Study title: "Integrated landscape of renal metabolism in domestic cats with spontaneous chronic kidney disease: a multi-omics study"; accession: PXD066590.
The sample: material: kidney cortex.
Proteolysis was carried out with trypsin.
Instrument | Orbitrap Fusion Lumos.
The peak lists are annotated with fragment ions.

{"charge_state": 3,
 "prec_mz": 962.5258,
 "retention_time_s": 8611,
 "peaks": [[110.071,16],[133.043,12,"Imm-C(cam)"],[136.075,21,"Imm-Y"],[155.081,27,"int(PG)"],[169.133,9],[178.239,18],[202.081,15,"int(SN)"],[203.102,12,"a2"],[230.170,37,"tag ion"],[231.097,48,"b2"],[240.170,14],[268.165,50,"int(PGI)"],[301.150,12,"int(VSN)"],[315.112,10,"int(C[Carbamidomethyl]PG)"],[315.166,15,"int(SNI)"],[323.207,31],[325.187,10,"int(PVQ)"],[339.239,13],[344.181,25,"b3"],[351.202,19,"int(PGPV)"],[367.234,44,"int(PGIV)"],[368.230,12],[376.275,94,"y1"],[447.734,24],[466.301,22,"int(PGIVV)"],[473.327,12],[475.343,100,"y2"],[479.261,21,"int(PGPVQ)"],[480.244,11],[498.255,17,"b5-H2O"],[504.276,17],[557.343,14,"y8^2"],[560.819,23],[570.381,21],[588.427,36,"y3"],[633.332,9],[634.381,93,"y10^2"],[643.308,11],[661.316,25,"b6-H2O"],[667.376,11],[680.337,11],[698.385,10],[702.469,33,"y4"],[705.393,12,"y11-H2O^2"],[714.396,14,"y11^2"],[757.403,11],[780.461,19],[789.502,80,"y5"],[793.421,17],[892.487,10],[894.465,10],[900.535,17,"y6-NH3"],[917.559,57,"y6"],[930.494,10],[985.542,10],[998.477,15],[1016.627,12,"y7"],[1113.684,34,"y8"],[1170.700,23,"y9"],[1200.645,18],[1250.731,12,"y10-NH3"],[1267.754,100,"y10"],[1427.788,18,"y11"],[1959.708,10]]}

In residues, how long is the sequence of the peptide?
25 residues long.

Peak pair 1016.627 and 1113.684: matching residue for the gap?
The gap comes to 97.057. The residue that fits is proline (P), residue mass 97.053.

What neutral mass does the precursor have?
2884.556 Da, found by subtracting 1.00728 from the m/z and multiplying the difference by 3.

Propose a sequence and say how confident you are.
TELATYPGIVVSNIC[Carbamidomethyl]PGPVQSNIVK[TMT6plex]
Match confidence: very high, 99%

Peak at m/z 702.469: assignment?
Peak m/z 702.469 -> y4: the last 4 residues (NIVK), charge 1+.

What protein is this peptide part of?
Dehydrogenase/reductase 7 (DHRS7, A0ABI7ZCS0), residues 219 to 243.